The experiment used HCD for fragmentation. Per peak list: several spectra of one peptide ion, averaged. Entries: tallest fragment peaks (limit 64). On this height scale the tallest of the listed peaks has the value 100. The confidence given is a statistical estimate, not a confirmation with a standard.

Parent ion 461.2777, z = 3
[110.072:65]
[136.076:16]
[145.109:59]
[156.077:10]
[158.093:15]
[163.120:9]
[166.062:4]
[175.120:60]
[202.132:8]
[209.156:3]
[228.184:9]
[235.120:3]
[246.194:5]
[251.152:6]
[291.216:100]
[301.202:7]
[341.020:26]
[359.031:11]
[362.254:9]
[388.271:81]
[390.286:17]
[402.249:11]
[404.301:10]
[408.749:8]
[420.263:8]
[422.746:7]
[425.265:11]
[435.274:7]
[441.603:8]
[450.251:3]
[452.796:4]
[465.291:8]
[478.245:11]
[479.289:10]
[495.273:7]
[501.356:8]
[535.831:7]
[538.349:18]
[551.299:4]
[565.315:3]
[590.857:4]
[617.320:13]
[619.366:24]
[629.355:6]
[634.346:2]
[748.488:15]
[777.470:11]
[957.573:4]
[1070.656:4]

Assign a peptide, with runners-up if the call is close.
* (+144.10)-GFERPIIIHR [99%]

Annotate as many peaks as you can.
immonium H 110.072
cleaved tag 145.109
y1-NH3 158.093
y1 175.120
b1 202.132
b6(2+) 422.746
y3 425.265
a3 450.251
y7(2+) 452.796
b3 478.245
b7(2+) 479.289
b8(2+) 535.831
y4 538.349
y9(2+) 590.857
b4-NH3 617.320
b4 634.346
y6 748.488
b7 957.573
b8 1070.656